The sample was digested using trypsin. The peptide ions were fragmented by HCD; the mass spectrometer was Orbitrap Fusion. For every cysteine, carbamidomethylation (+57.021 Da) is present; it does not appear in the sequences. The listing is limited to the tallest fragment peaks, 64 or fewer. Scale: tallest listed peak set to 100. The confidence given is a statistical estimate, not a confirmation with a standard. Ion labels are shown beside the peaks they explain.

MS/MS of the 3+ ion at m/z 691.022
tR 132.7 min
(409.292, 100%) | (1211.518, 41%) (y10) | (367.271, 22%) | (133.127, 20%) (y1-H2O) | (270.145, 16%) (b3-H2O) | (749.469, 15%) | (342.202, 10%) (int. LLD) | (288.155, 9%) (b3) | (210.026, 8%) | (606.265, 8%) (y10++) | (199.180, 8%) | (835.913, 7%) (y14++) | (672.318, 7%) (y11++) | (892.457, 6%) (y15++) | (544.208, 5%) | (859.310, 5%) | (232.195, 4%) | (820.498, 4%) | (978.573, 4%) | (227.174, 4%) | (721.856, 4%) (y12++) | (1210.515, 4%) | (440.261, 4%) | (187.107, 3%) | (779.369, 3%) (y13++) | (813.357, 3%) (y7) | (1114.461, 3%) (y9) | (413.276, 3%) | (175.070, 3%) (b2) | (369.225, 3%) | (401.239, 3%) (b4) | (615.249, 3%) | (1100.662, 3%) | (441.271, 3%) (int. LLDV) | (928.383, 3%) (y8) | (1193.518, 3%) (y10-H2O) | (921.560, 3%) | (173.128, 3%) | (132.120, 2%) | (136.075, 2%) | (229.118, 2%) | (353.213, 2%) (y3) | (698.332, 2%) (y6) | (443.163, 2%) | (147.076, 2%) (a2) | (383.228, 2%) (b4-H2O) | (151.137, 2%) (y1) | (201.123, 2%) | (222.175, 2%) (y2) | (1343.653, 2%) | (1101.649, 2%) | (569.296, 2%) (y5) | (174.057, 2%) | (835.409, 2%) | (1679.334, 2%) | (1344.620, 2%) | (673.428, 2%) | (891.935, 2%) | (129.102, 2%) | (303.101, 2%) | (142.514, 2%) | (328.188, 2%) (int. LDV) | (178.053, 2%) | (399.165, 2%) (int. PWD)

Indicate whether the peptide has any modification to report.
Yes, the peptide bears a SILAC label on K8 and a SILAC label on K18.

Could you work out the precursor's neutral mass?
Result 2070.044 Da; calc: (m/z − 1.00728) × 3.

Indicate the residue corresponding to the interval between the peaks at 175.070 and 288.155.
Observed 113.085, residue mass 113.084, matched to leucine or isoleucine (L/I).

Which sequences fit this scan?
{"SSILLDVK(+4.03)PWDDETDMAK(+4.03)": 0.99}

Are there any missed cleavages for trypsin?
No missed sites.

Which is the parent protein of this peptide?
Elongation factor 1-beta (EEF1B2, P24534), residues 140 to 157.